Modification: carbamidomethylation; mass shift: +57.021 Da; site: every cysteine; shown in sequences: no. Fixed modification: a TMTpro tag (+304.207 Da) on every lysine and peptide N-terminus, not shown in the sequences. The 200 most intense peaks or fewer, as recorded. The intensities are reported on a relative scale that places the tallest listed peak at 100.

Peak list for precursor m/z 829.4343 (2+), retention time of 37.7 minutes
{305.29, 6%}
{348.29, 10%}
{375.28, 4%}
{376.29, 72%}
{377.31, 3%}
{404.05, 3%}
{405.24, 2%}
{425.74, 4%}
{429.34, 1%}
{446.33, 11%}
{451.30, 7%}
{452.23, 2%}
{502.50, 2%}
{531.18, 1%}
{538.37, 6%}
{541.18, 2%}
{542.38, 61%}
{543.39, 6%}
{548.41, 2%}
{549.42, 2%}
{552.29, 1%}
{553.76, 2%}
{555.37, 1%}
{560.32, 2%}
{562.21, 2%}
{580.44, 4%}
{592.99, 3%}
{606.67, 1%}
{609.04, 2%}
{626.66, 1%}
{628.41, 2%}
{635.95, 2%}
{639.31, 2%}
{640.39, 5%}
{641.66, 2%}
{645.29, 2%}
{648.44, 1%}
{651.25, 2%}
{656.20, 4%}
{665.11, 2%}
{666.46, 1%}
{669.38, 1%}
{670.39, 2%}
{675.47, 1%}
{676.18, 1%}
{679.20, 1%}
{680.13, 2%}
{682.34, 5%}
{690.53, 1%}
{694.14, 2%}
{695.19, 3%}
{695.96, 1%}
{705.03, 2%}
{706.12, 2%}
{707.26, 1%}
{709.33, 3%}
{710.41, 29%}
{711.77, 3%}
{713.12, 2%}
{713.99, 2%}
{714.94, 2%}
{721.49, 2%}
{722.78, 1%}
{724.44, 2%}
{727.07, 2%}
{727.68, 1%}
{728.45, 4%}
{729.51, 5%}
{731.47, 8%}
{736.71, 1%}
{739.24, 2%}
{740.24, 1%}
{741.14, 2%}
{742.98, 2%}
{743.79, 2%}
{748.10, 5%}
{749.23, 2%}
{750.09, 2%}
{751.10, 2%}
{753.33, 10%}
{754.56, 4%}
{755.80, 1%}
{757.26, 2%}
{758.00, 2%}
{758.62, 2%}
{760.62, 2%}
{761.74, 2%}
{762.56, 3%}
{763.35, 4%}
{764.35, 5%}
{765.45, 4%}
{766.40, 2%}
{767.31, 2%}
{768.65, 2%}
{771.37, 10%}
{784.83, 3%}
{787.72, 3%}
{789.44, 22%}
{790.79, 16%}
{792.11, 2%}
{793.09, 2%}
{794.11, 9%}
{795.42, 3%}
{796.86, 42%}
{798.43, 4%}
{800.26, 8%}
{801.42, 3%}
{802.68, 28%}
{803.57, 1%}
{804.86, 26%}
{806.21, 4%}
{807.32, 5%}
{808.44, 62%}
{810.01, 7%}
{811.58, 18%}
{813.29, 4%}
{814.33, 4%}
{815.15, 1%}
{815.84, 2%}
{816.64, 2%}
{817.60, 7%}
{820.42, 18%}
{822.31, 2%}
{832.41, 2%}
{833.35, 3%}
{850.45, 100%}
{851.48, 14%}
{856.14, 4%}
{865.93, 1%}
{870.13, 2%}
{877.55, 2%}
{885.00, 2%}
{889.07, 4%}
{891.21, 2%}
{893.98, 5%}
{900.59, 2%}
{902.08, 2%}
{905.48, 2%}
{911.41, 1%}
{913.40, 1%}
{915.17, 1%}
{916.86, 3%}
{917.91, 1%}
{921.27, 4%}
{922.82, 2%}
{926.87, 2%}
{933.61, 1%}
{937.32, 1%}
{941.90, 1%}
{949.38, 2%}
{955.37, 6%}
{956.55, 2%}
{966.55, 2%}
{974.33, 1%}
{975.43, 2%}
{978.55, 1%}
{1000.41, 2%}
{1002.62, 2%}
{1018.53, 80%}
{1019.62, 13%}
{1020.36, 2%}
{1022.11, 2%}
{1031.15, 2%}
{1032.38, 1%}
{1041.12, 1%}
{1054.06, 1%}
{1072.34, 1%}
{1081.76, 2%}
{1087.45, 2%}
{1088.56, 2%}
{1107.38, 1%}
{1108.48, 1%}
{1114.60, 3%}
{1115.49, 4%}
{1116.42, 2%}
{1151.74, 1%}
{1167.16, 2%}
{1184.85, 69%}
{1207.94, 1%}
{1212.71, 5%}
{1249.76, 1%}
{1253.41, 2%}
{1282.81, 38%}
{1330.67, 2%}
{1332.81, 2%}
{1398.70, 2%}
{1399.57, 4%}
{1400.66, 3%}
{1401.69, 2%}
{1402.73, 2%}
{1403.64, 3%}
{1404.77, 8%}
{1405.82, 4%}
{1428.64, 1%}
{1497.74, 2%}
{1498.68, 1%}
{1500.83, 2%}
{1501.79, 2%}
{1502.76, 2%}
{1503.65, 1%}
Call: APS[Phospho]PAPPPLPSSR (confidence 99%)
Elemental formula: C65[13C]7H118N17[15N]2O23P
Error: -1.2 ppm
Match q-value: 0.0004
From protein: BAR/IMD domain-containing adapter protein 2-like 2 (Baiap2l2, Q80Y61)
Position in protein: 457-469
Taxon: Mus musculus
Precursor neutral mass: 1656.854 Da
Stretches of unproven order: P2-S3, P4-A5, P8-L9, P10-R13
Peak identities: {"348.29": "a1", "376.29": "b1", "446.33": "y4", "542.38": "b3-H3PO4", "543.39": "b3-H3PO4 isotope", "640.39": "b3", "709.33": "a4", "710.41": "b5-H3PO4", "753.33": "y7", "808.44": "b5", "820.42": "precursor-H2O++", "850.45": "y8", "851.48": "y8 isotope", "1002.62": "b7", "1018.53": "y10", "1019.62": "y10 isotope", "1114.60": "b9-H3PO4", "1184.85": "y12-H3PO4", "1212.71": "b9", "1282.81": "y12"}

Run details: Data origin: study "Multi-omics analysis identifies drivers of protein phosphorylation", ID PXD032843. The sample comes from Mus musculus. Sample details: strain: Collaborative Cross strains (mixed in multiplex); material: kidney; treatment: fasted 6 hours; extract: Fe-NTA phosphopeptide enrichment; multiplexed samples: male and female mice of 58 Collaborative Cross strains plus pooled reference. The protease used was trypsin. Fragmentation by CID. Fragment tolerance: 0.5 m/z.